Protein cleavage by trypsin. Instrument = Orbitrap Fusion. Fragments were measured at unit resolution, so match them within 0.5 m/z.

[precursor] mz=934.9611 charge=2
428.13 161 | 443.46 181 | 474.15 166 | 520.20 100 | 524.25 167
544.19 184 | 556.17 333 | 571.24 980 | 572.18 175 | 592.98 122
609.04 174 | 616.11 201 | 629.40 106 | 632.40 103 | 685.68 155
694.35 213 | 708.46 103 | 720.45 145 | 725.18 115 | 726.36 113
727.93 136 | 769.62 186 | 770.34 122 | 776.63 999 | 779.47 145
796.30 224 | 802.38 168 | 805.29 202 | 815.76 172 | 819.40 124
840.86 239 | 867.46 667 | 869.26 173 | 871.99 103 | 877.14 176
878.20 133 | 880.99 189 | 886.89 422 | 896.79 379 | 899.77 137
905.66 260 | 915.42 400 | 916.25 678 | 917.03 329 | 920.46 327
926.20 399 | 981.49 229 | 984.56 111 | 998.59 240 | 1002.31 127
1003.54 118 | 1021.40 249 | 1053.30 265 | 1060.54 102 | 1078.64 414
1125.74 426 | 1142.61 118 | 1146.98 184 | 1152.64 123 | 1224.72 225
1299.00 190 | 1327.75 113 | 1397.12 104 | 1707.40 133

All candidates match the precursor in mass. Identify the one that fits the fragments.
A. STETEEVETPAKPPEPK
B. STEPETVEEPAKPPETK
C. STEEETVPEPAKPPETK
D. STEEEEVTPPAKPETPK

B, peptide STEPETVEEPAKPPETK. b and y ions that find a matching peak: 4 for A, 12 for B, 8 for C and 9 for D.

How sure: 0.99
Fragment annotation:
474.15: y4
571.24: y5
770.34: y7
867.46: y8
1125.74: y10
1224.72: y11
727.93: y13 2+
776.63: y14 2+
544.19: b5
1002.31: b9
984.56: b9-H2O
1152.64: b11-H2O
926.20: precursor-H2O 2+
572.18: y5 M+1